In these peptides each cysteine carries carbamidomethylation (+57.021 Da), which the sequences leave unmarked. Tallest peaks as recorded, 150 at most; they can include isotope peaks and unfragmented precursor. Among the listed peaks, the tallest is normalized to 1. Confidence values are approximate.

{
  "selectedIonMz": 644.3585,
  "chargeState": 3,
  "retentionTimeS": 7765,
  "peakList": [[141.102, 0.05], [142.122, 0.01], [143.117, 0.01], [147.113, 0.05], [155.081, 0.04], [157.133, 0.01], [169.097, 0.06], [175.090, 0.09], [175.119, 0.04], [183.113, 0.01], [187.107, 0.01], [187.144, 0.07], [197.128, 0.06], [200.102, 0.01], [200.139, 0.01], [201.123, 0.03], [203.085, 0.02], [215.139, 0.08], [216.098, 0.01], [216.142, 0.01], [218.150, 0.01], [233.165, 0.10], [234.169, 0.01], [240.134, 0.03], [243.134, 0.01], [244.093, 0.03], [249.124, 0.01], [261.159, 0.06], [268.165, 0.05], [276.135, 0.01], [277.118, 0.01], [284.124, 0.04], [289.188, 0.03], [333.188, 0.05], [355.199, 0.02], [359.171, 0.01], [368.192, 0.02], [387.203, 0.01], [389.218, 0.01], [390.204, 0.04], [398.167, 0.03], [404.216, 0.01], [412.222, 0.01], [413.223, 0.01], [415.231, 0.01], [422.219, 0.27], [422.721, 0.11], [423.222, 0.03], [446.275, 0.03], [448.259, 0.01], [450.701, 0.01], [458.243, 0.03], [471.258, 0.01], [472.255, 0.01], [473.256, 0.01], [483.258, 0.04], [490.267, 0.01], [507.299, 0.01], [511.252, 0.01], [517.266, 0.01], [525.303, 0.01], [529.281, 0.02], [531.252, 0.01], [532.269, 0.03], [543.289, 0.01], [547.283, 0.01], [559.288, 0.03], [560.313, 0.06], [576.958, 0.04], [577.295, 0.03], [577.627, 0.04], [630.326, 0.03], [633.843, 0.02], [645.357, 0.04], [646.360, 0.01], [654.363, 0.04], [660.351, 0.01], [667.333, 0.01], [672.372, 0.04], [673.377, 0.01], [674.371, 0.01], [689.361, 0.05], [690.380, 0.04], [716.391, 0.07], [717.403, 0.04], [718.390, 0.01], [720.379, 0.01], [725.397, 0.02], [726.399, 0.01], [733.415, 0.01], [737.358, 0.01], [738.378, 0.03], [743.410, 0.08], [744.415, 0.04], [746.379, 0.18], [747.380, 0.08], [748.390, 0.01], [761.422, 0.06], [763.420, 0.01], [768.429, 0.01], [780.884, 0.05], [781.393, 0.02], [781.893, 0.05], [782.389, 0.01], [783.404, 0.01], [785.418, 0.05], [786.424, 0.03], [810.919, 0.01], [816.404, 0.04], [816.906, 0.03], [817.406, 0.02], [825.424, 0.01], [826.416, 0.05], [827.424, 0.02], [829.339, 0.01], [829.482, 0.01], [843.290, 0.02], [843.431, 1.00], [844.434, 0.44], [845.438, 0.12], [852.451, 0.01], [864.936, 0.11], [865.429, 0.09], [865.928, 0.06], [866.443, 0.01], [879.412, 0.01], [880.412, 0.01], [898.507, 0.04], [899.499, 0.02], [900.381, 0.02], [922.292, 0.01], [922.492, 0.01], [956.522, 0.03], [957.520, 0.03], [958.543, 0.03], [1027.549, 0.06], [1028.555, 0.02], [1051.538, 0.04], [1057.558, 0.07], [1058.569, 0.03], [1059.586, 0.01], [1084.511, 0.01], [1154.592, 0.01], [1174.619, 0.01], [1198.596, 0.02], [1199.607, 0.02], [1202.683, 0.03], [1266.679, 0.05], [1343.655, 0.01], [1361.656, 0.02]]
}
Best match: LTASLGFAITIPGENISAR
Confidence: confident
Mods: none
Precursor error: +0.7 ppm
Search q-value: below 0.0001
Precursor neutral mass: 1930.054 Da
Residues the ladder does not order: L1-T2, A3-F7, S17-A18
Annotation: 155.081 -> internal PG; 175.119 -> y1; 183.113 -> internal SL-H2O; 187.144 -> a2; 197.128 -> b2-H2O; 201.123 -> internal SL; 215.139 -> b2; 216.098 -> internal EN-CO; 216.142 -> b2 isotope; 244.093 -> internal EN; 268.165 -> b3-H2O; 276.135 -> internal GFA; 284.124 -> internal PGE; 333.188 -> y3; 355.199 -> b4-H2O; 389.218 -> internal LGFA; 398.167 -> internal PGEN; 422.219 -> y8^2+; 422.721 -> y8^2+ isotope; 423.222 -> y8^2+ 2nd isotope; 446.275 -> y4; 511.252 -> internal PGENI; 525.303 -> b6-H2O; 529.281 -> y10^2+; 543.289 -> y5-NH3; 560.313 -> y5; 672.372 -> b7-H2O; 673.377 -> b7-H2O isotope; 689.361 -> y6; 690.380 -> b7; 743.410 -> b8-H2O; 744.415 -> b8-H2O isotope; 746.379 -> y7; 747.380 -> y7 isotope; 761.422 -> b8; 825.424 -> y8-H2O; 843.431 -> y8; 844.434 -> y8 isotope; 845.438 -> y8 2nd isotope; 956.522 -> y9; 957.520 -> y9 isotope; 1057.558 -> y10; 1058.569 -> y10 isotope
Probably co-isolated: LFEIGSTFFVK/2 at m/z 644.35, with 147.113 -> y1; 261.159 -> b2; 390.204 -> b3; 748.390 -> b7; 785.418 -> y7; 898.507 -> y8; 1027.549 -> y9; 1174.619 -> y10

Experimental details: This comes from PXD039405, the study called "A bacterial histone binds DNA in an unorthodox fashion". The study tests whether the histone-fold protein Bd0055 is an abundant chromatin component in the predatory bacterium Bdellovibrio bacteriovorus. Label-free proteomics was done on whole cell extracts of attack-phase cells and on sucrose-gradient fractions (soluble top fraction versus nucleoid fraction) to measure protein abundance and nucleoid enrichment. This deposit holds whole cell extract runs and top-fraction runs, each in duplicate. Conditions of this sample: organism: Bdellovibrio bacteriovorus; material: cells; extract: whole cell extract; method: Q Exactive, HCD, 120 min gradient. Cleaved with trypsin. The method of fragmentation was HCD.